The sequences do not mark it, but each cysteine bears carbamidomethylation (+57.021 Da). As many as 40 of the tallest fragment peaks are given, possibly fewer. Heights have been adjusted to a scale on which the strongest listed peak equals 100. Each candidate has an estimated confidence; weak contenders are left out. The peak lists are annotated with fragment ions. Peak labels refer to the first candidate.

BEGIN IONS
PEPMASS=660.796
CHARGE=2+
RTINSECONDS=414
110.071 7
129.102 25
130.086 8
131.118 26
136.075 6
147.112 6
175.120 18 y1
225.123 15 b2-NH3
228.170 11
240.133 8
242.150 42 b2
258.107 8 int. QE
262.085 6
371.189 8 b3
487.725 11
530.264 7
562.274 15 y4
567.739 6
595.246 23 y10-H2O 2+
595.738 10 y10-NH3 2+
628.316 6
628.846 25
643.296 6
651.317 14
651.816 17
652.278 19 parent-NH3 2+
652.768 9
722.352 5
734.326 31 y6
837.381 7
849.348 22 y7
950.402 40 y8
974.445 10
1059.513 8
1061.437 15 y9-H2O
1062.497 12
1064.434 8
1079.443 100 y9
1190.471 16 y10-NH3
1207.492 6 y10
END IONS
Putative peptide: IQETDGDCNIR (confidence 0.99)
Modified residues: only the fixed ones | Theoretical neutral mass: 1319.5776 Da | Intensity explained: 60% | Backbone bonds with an ion: 7 of 10 | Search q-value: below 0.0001 | Stretches of unproven order: G6-D7, C8-I10

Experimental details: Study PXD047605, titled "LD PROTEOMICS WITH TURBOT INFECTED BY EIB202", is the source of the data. Origin (species): Scophthalmus maximus. Conditions of this sample: material: liver lipid droplets; time: 48 hours post-injection; treatment: PBS injection (control). Proteolysis: trypsin. For these measurements the instrument was Q Exactive HF and fragmentation was done by HCD.